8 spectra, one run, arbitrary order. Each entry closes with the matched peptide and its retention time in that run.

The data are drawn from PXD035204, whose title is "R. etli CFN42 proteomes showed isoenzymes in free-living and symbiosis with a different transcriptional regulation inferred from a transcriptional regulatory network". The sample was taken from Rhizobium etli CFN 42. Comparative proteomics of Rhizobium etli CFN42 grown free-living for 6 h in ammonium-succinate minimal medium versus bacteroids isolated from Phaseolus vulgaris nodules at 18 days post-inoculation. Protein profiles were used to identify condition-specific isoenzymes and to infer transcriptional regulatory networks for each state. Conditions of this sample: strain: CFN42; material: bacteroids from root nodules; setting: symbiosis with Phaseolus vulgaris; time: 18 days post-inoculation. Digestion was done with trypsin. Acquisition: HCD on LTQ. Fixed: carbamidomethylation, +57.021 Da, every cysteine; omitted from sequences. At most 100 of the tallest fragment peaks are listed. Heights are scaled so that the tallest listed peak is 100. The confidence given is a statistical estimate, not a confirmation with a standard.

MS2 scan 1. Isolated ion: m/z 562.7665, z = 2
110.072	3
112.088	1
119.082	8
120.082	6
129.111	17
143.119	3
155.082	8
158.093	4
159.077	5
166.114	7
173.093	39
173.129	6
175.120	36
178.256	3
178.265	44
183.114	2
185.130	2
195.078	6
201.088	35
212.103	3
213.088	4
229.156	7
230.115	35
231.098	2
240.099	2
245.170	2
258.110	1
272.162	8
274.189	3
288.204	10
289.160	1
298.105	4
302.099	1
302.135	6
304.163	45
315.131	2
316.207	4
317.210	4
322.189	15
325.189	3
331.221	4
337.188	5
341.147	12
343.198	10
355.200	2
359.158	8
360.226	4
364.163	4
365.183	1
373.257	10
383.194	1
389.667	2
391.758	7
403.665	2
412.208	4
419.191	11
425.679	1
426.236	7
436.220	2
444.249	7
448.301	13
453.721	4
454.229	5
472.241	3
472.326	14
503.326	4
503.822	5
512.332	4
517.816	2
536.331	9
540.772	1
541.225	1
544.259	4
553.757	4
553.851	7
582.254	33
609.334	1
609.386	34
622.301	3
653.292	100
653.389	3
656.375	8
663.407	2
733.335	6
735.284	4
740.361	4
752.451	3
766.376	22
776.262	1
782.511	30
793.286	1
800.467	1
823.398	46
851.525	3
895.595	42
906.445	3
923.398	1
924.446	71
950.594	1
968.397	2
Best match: AETGIAYDER (99%)
Fragment annotation: R-17 immonium 112.088; y1-17 158.093; internal TG 159.077; a2 173.093; y1 175.120; internal IA 185.130; b2 201.088; internal ET-18 213.088; internal ET 231.098; internal TGI 272.162; b3 302.135; y2 304.163; b4-18 341.147; internal TGIA 343.198; b4 359.158; y3 419.191; a5 444.249; y8-18^2+ 453.721; b5-18 454.229; b5 472.241; parent-18^2+ 553.757; y4 582.254; y5 653.292; y6 766.376; y7 823.398; y8 924.446
RT: 48.6 min

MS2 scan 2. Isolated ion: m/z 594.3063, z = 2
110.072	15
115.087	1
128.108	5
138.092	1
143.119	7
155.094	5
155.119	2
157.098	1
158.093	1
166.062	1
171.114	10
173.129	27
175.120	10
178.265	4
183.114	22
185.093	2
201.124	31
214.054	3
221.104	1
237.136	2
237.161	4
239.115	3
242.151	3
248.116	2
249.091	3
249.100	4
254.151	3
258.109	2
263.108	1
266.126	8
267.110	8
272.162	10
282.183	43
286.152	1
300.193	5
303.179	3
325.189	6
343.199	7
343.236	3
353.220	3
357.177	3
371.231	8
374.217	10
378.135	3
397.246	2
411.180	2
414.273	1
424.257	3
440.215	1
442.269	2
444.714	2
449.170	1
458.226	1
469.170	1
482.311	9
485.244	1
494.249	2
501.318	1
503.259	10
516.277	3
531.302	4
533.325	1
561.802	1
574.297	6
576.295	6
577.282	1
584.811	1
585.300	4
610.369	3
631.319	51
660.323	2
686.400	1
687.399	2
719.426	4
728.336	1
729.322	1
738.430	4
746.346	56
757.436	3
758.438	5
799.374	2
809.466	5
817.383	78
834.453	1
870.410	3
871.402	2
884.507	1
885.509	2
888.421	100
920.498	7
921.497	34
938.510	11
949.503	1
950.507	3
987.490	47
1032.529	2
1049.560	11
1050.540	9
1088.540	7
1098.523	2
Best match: VTVAADGAEAQR (99%)
Fragment annotation: internal VA-28 143.119; y1-17 158.093; internal VA 171.114; a2 173.129; y1 175.120; b2-18 183.114; b2 201.124; internal VAA 242.151; internal TVA-18 254.151; internal AAD 258.109; internal TVA 272.162; b3-18 282.183; y2-17 286.152; b3 300.193; y2 303.179; internal TVAA 343.199; a4 343.236; b4-18 353.220; internal VAAD 357.177; b4 371.231; y3 374.217; a5 414.273; b5-18 424.257; b5 442.269; y9^2+ 444.714; y4-18 485.244; y10^2+ 494.249; y4 503.259; y5 574.297; parent-18^2+ 585.300; y6 631.319; y7-18 728.336; y7-17 729.322; y7 746.346; y8-18 799.374; y8 817.383; y9-18 870.410; y9-17 871.402; y9 888.421; y10 987.490; y11 1088.540
Probable co-eluting peptide: HQYANAAAAIR (2+), giving b2 266.126; y5 501.318; y7 686.400; y8 757.436; y9 920.498
RT: 39.9 min

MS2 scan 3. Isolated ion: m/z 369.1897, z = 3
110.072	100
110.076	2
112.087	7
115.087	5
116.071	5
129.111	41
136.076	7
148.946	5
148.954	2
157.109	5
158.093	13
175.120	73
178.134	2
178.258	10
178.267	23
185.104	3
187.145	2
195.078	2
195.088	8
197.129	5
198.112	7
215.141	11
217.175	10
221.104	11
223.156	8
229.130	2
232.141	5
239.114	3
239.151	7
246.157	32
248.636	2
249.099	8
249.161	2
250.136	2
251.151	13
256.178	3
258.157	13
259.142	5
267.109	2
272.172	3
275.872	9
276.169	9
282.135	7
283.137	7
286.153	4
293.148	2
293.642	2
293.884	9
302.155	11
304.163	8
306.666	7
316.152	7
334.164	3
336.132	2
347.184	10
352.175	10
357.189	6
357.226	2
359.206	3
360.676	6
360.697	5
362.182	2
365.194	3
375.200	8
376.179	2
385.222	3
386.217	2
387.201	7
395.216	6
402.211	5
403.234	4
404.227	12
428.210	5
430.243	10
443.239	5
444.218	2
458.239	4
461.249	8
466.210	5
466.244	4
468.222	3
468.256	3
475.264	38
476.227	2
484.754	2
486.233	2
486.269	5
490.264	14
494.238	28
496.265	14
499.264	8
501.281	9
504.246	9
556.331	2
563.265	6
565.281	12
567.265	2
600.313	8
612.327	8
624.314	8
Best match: HLNEHAQTR (99%)
Fragment annotation: H immonium 110.072; R-17 immonium 112.087; y1-18 157.109; y1-17 158.093; y1 175.120; a2 223.156; y4-18^2+ 229.130; internal EH-28 239.114; internal EH-18 249.099; b2 251.151; y2-18 258.157; y2-17 259.142; internal EH 267.109; y2 276.169; y5^2+ 306.666; b5^2+ 316.152; b3-18 347.184; y6-18^2+ 362.182; b3 365.194; y3-18 386.217; y3-17 387.201; y3 404.227; y7^2+ 428.210; y4-17 458.239; internal EHAQ 466.210; a4 466.244; y4 475.264; b4-18 476.227; y8^2+ 484.754; b4 494.238; y5 612.327
RT: 26.6 min

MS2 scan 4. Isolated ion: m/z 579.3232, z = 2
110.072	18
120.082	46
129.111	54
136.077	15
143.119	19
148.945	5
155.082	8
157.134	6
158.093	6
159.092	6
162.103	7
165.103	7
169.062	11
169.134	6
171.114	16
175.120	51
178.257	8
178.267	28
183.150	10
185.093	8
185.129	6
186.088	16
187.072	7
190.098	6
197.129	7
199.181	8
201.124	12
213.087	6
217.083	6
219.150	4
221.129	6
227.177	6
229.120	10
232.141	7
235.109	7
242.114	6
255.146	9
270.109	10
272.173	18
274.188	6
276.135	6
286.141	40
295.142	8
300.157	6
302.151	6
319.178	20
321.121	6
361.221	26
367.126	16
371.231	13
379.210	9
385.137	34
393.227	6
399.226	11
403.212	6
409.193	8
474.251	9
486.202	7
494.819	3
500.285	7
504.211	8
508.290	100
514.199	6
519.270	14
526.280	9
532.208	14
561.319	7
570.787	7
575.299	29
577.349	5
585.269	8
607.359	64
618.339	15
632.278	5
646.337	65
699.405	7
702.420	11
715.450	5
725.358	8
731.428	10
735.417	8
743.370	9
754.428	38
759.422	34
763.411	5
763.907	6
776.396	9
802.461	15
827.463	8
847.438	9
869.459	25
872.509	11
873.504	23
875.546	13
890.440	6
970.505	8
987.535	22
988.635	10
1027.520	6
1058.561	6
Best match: VADLLATAMPR (99%)
Fragment annotation: a2 143.119; y1-17 158.093; b2 171.114; y1 175.120; y2-17 255.146; y2 272.173; b3 286.141; internal ADL 300.157; a4 371.231; b4 399.226; y3 403.212; y4 474.251; y5 575.299; y6 646.337; y7 759.422; y8 872.509; y9-17 970.505; y9 987.535
Probable co-eluting peptide: EGTDFVFSVR (2+), giving b2 187.072; y2 274.188; y3 361.221; y4 508.290; y5 607.359; y6 754.428; y7 869.459; y9 1027.520
RT: 121.1 min

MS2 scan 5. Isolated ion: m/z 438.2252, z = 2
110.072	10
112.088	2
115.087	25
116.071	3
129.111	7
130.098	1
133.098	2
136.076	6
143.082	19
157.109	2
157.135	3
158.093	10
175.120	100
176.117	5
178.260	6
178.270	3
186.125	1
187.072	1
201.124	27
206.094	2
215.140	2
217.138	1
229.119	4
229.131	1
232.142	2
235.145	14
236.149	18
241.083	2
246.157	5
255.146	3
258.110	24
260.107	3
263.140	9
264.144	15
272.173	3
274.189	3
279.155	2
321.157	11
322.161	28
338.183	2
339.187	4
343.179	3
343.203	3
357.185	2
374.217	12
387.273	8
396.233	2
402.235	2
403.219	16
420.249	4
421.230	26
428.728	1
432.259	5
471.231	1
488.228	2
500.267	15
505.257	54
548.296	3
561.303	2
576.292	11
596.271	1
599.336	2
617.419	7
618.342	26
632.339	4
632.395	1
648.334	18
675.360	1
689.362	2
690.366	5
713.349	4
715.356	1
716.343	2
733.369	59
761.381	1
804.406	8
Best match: AADIMQAR (99%)
Fragment annotation: R-17 immonium 112.088; a2 115.087; b2 143.082; y1-18 157.109; y1-17 158.093; y1 175.120; internal AD 187.072; internal DI-28 201.124; internal DI 229.119; y2-17 229.131; y2 246.157; b3 258.110; internal MQ 260.107; y3 374.217; y4-17 488.228; y4 505.257; y5 618.342; y6-18 715.356; y6-17 716.343; y6 733.369; y7 804.406
RT: 42.7 min

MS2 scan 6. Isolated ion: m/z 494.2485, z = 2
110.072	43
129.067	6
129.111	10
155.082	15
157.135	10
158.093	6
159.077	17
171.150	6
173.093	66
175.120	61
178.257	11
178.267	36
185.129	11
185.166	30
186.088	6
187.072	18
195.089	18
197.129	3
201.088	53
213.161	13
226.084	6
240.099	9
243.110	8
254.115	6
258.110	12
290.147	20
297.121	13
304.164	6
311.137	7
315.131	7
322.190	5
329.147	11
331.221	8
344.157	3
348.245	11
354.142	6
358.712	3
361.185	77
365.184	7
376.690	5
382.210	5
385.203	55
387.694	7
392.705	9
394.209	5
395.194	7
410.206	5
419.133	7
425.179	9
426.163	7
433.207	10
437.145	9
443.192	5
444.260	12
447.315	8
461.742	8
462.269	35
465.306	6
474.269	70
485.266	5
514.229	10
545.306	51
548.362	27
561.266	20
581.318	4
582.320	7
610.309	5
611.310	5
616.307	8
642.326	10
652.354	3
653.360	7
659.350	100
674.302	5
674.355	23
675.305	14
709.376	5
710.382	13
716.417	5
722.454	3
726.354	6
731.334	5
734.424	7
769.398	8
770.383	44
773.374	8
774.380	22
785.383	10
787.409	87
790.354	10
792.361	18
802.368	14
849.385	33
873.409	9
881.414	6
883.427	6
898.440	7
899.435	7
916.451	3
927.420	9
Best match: AEQNALADR (99%)
Fragment annotation: internal AL-28 157.135; y1-17 158.093; a2 173.093; y1 175.120; internal AL 185.129; internal NA 186.088; b2 201.088; internal EQ-18 240.099; internal QN 243.110; internal EQ 258.110; y2 290.147; b3-18 311.137; b3 329.147; y3-17 344.157; y3 361.185; y7-18^2+ 385.203; y7^2+ 394.209; b4-18 425.179; b4-17 426.163; b4 443.192; y4 474.269; b5 514.229; y5 545.306; y6-17 642.326; y6 659.350; y7-18 769.398; y7-17 770.383; y7 787.409; y8-18 898.440; y8-18 iso1 899.435; y8 916.451
Probable co-eluting peptide: DAQLQEER (2+), giving b2 187.072; y2 304.164; b3 315.131; y3 433.207; y4 561.266; y5 674.355
RT: 32.7 min

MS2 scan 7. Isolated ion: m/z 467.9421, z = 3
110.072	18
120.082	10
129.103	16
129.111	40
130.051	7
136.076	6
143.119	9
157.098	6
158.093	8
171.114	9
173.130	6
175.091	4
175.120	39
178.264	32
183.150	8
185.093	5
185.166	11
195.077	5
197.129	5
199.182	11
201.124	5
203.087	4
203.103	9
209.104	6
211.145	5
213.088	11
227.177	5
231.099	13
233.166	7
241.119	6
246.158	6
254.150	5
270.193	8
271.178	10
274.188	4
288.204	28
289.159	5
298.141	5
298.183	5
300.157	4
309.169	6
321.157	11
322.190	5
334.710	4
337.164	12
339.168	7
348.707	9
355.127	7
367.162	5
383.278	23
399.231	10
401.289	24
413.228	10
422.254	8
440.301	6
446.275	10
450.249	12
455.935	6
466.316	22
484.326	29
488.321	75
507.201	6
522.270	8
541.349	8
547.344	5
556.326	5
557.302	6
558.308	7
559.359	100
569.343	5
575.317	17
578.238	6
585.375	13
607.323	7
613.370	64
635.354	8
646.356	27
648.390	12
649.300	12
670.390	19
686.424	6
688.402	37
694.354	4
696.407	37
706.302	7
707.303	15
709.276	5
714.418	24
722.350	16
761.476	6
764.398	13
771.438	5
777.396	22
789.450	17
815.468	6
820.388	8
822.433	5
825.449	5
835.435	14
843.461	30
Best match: RILTETEASLIR (99%)
Fragment annotation: y1-17 158.093; internal SL-28 173.130; y1 175.120; internal IL-28 199.182; internal SL 201.124; internal TE-28 203.103; internal TE-18 213.088; internal IL 227.177; internal TE 231.099; b2 270.193; y2-17 271.178; y2 288.204; b5-18^2+ 298.183; b6-18^2+ 348.707; b3 383.278; y3 401.289; b7-18^2+ 413.228; b4-18 466.316; b4 484.326; y4 488.321; y5-18 541.349; y10-17^2+ 558.308; y5 559.359; a5 585.375; b5 613.370; y6-18 670.390; a6 686.424; y6 688.402; b6-18 696.407; b6 714.418; y7-18 771.438; y7 789.450; a7 815.468; b7-18 825.449; b7 843.461
RT: 85.5 min

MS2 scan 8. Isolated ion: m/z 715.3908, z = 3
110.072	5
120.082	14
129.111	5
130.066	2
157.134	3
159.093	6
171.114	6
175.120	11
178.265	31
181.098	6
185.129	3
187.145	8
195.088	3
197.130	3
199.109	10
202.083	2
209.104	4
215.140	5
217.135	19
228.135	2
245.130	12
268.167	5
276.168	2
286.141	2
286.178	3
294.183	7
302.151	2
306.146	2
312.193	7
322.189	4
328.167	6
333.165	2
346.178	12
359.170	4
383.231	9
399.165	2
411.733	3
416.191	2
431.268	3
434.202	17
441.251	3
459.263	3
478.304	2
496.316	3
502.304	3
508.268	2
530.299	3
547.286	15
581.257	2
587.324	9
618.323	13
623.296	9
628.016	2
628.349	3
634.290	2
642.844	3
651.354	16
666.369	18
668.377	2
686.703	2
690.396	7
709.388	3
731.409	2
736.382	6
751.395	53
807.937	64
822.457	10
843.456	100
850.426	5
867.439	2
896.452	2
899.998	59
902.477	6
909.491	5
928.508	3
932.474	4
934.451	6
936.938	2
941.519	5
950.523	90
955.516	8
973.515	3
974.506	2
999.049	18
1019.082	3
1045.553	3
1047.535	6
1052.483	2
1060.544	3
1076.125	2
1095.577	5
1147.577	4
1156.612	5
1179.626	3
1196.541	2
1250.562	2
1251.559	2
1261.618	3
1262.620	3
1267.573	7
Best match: FPTLALAEQPTREPSAFLR (99%)
Fragment annotation: F immonium 120.082; internal LA-28 157.134; internal PT-28 171.114; y1 175.120; internal PT-18 181.098; internal LA 185.129; internal TL-28 187.145; internal TL-18 197.130; internal PT 199.109; internal TL 215.140; a2 217.135; b2 245.130; internal TLA-18 268.167; internal TLA 286.178; internal PTL-18 294.183; internal SAF 306.146; internal PTL 312.193; b3-18 328.167; b3 346.178; internal PTLA 383.231; a4 431.268; b4-18 441.251; b4 459.263; internal PTLAL 496.316; a5 502.304; b5 530.299; y10^2+ 587.324; y11-17^2+ 642.844; y11^2+ 651.354; y18^3+ 666.369; y6 690.396; parent-18^3+ 709.388; y13^2+ 751.395; y14^2+ 807.937; y16^2+ 899.998; y17-18^2+ 941.519; y17^2+ 950.523; y18^2+ 999.049; y10-17 1156.612
Probable co-eluting peptide: HALWDLNSDSGAITLNSSAGNLAIGSDR (4+), giving b2 209.104; b3 322.189; y4 434.202; b4 508.268; y5 547.286; y6 618.323; b5 623.296; y7 731.409; b6 736.382; b7 850.426; y9 902.477; y10 973.515; b9 1052.483; y11 1060.544; y12 1147.577; b11 1196.541; y13 1261.618; b12 1267.573
RT: 143.5 min